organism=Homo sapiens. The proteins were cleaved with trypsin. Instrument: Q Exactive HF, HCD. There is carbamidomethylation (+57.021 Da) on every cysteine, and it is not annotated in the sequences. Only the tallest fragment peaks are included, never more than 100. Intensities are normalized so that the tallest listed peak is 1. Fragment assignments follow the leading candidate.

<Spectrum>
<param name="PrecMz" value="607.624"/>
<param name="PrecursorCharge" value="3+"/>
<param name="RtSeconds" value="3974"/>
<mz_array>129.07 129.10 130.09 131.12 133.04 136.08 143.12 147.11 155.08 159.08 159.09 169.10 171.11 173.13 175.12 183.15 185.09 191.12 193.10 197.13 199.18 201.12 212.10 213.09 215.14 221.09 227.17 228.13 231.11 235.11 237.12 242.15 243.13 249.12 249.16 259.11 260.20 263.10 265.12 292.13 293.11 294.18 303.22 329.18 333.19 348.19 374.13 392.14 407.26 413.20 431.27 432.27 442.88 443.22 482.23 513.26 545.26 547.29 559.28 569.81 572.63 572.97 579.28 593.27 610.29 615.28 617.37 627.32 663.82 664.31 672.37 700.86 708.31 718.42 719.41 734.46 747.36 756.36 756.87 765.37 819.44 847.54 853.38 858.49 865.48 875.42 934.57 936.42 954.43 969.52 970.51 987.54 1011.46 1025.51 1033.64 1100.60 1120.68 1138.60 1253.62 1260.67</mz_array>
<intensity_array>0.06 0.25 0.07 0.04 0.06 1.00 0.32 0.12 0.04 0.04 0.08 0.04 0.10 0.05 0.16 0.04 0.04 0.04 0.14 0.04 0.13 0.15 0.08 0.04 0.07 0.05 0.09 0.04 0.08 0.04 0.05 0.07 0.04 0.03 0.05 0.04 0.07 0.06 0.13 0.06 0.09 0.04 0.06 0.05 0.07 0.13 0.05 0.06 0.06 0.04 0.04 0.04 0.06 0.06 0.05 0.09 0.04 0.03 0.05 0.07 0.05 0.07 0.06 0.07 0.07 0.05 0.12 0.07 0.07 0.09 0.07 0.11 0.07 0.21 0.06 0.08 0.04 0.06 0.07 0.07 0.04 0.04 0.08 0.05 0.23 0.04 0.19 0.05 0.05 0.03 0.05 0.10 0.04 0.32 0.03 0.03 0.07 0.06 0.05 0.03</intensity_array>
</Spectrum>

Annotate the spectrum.
175.12: y1; 303.22: y2; 431.27: y3; 617.37: y5; 718.42: y6; 865.48: y7; 1025.51: y8; 513.26: y8(2+); 1138.60: y9; 569.81: y9(2+); 1253.62: y10; 627.32: y10(2+); 700.86: y11(2+); 765.37: y12(2+); 875.42: y14(2+); 129.07: b2; 292.13: b3; 756.36: y12-18(2+); 756.87: y12-17(2+); 374.13: int. EFD-18; 392.14: int. EFD; 133.04: Imm-C(cam); 136.08: Imm-Y

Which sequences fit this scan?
{"AGYEFDICFTSVQKR": "very strong, 99%"}

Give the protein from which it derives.
Phosphoglycerate mutase 1 (PGAM1, P18669), residues 48 to 62.